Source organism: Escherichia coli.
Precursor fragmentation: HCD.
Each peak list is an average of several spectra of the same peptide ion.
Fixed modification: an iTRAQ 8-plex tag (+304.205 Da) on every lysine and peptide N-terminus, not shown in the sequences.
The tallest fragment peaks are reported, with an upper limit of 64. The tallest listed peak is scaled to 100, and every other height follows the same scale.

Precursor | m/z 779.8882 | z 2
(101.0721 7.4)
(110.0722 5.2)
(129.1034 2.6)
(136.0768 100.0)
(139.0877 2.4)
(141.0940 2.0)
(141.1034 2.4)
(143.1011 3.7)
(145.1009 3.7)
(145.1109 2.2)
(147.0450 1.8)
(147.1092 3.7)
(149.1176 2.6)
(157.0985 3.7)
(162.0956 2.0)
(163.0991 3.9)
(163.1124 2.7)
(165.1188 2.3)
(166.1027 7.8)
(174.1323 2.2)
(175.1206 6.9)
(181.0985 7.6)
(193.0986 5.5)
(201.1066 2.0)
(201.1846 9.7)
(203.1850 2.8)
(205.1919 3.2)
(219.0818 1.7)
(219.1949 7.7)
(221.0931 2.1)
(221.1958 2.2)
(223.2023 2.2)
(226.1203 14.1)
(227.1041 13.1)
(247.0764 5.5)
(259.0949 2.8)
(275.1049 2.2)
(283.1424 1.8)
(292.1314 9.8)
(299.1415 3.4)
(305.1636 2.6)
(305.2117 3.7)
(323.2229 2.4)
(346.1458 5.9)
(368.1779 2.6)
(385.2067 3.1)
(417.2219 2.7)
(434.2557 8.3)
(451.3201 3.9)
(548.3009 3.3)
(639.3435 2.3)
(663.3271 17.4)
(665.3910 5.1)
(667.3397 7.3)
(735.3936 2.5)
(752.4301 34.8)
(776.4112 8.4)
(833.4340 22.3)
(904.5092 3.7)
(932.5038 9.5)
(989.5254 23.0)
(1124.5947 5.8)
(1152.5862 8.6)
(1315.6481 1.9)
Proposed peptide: ENDLGVGYYQP, probability 99%
Theoretical neutral mass: 1557.7618 Da
Protein: tRNA-2-methylthio-N(6)-dimethylallyladenosine synthase (miaB, P0AEI1)
Taxon: Escherichia coli
Peaks accounted for:
101.0721  Q immonium
129.1034  GV-CO internal
136.0768  Y immonium
157.0985  GV internal
193.0986  GY-CO internal
221.0931  GY internal
226.1203  y2-H2O
227.1041  y2-NH3
292.1314  YQ internal
305.2117  intact tag
385.2067  DLGV internal
434.2557  b1
548.3009  b2
663.3271  b3
776.4112  b4
833.4340  b5
904.5092  a6
932.5038  b6
989.5254  b7
1124.5947  a8
1152.5862  b8
1315.6481  b9